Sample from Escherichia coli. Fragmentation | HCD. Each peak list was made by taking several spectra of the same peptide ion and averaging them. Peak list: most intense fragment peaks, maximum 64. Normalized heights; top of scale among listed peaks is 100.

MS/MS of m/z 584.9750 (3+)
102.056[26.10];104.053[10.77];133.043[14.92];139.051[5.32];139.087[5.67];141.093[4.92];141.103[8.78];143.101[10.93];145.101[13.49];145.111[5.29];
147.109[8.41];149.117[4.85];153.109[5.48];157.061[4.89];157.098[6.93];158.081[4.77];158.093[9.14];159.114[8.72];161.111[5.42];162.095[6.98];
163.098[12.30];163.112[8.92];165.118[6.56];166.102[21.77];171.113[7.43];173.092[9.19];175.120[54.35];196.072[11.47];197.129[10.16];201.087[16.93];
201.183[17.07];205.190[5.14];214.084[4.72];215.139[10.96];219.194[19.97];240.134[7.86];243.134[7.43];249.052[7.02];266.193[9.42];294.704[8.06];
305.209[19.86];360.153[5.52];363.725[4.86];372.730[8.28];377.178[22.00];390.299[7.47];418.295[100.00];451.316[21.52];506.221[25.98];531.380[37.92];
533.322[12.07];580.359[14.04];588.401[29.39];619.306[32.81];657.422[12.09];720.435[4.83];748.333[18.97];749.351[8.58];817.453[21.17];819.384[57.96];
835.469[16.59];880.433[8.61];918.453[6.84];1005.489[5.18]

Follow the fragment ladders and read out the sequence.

The 3+ precursor at m/z 584.9750 corresponds to a neutral mass of 1751.903 Da.

y series (read from the C-terminus; start 19.018, water plus a proton):
y1 175.120: +156.102 = R
y3 377.178: +202.058 = maybe A + M, or C + V, or D + S; order not shown
y4 506.221: +129.043 = E
y5 619.306: +113.085 = L/I
y7 819.384: +200.078 = maybe A + E, or C + P; order not shown
y8 918.453: +99.069 = V
y9 1005.489: +87.036 = S
What remains between the final y ion and the whole peptide (MH+)? 747.42 = a stretch of undetermined residues

From the N-terminus, the b series, with one proton (1.007) as its origin:
b1 418.295: +417.288 = L/I with the terminal +304.21
b2 531.380: +113.085 = L/I
b3 588.401: +57.021 = G
b ion 835.469: +247.068 = a stretch of undetermined residues

Across the two ladders, b 588.401 to the complement of y 1005.489: 160.03 = maybe C + G; order not shown

Result: [iTRAQ8plex]-LLG[gap 160.03]SV[gap 200.078]LE[gap 202.058]R, incomplete where a mass is shown. L = Leu or Ile.

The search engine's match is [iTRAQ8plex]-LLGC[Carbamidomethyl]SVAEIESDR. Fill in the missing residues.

- C[Carbamidomethyl]: calculated 160.031, observed 160.03
- AE: calculated 200.080, observed 200.078
- SD: calculated 202.059, observed 202.058
Whole peptide: calculated 1751.903 Da, measured 1751.903.

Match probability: 0.99
Fragment assignments: immonium E = 102.056, immonium C(cam) = 133.043, y1-NH3 = 158.093, int LG = 171.113, int AE-CO = 173.092, y1 = 175.120, int AE = 201.087, int EI-CO = 215.139, int EI = 243.134, intact tag = 305.209, y3-NH3 = 360.153, y3 = 377.178, a1 = 390.299, b1 = 418.295, y4 = 506.221, b2 = 531.380, b3 = 588.401, y5 = 619.306, b5-H2O = 817.453, y7 = 819.384, b5 = 835.469, y8 = 918.453, y9 = 1005.489